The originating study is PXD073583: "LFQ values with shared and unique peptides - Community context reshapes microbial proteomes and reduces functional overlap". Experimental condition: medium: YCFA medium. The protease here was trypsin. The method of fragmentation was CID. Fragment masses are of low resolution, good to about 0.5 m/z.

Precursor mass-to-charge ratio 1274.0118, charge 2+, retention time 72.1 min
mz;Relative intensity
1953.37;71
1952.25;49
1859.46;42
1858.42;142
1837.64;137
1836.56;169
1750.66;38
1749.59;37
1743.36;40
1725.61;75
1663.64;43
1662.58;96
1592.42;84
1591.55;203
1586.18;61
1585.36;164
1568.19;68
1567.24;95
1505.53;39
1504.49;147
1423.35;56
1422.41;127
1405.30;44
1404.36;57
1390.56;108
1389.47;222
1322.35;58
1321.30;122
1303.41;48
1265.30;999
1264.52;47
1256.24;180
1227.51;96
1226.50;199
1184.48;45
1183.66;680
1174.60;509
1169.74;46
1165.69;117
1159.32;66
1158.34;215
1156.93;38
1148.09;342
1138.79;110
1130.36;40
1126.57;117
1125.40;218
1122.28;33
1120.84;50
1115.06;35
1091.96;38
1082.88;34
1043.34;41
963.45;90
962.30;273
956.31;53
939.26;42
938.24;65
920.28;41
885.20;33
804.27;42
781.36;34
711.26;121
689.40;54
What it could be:
1) FGDEFDSSASDYTYGTDADHIAY (0.99)
Molecular formula: C112H147N25O44 | Precursor mass error: +2.2 ppm | Intensity explained: 82% | Bonds covered: 13 of 22 | Protein: Oligopeptide transport system substrate-binding protein (SAMN02745229_00303, A0A1M5QH46) | Protein positions: 369-391 | Protein's organism: Butyrivibrio fibrisolvens | Precursor neutral mass: 2546.009 Da | Peptide ends: one end was not made by the enzyme | Residues the ladder does not order: F1-D6, G15-T16, A18-I21
Peak assignments:
689.40  y6+
804.27  y7+
962.30  y9+
1125.40  y10+
1226.50  y11+
1389.47  y12+
1504.49  y13+
1591.55  y14+
1662.58  y15+
1749.59  y16+
1836.56  y17+
711.26  b6+
885.20  b8+
956.31  b9+
1043.34  b10+
1158.34  b11+
1321.30  b12+
1422.41  b13+
1585.36  b14+
1148.09  b21++
1183.66  b22++
938.24  b9-H2O+
1303.41  b12-H2O+
1404.36  b13-H2O+
1725.61  b16-H2O+
1174.60  b22-H2O++
1130.36  a11+
1265.30  parent-H2O++
963.45  y9+ isotope
1126.57  y10+ isotope
1159.32  b11+ isotope
1227.51  y11+ isotope
1322.35  b12+ isotope
1390.56  y12+ isotope
1405.30  b13-H2O+ isotope
1423.35  b13+ isotope
1505.53  y13+ isotope
1586.18  b14+ isotope
1592.42  y14+ isotope
1663.64  y15+ isotope
1750.66  y16+ isotope
1837.64  y17+ isotope